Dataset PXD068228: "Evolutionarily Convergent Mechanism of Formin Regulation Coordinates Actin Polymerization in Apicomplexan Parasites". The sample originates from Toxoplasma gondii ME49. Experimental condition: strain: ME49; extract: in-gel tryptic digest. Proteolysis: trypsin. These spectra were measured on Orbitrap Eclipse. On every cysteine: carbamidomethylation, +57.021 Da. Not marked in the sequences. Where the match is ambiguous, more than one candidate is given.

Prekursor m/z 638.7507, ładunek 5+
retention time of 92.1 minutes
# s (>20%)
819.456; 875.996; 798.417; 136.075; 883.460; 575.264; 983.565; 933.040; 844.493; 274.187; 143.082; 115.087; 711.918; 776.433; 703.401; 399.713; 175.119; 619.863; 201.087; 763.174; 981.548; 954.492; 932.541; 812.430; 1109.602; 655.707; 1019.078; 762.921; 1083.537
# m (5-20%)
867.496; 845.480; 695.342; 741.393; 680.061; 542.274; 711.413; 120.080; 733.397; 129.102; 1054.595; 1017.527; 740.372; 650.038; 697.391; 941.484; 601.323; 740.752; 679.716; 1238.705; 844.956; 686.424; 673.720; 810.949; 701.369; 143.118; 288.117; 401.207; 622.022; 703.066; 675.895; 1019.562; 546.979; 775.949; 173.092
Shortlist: {"AAVVRAEGEAEAATLISEAIKQHGTGLIEVR": "very high, 99%"}
Modifications: none | Formula: C137H233N41O46 | Monoisotopic mass: 3188.7153 Da | Mass error: +0.6 ppm | Intensity explained: 49% | Backbone bonds with an ion: 17 of 30 | Protein match: Prohibitin (TGME49_243950, A0A125YRG3) | Protein positions: 209-239 | Protein's organism: Toxoplasma gondii | Residues whose order the peaks leave open: V3-E7, G8-E9, S17-E18, I20-K21, G24-T25, G26-E29
Peak labels: y15²⁺ (819.456), y16²⁺ (875.996), b9 (883.460), y17²⁺+i (933.040), y8 (844.493), y2 (274.187), b2 (143.082), a2 (115.087), y13²⁺+i (711.918), y20³⁺+i (703.401), y1 (175.119), internal AE (201.087), y9 (981.548), b10 (954.492), y17²⁺ (932.541), y10 (1109.602), y18³⁺ (655.707), b11 (1083.537), b11²⁺ (542.274), y13²⁺ (711.413), b7 (697.391), y6 (686.424), y15-NH3²⁺ (810.949), internal SEA (288.117), y17³⁺ (622.022), y20³⁺ (703.066), y12²⁺ (675.895), internal AT (173.092)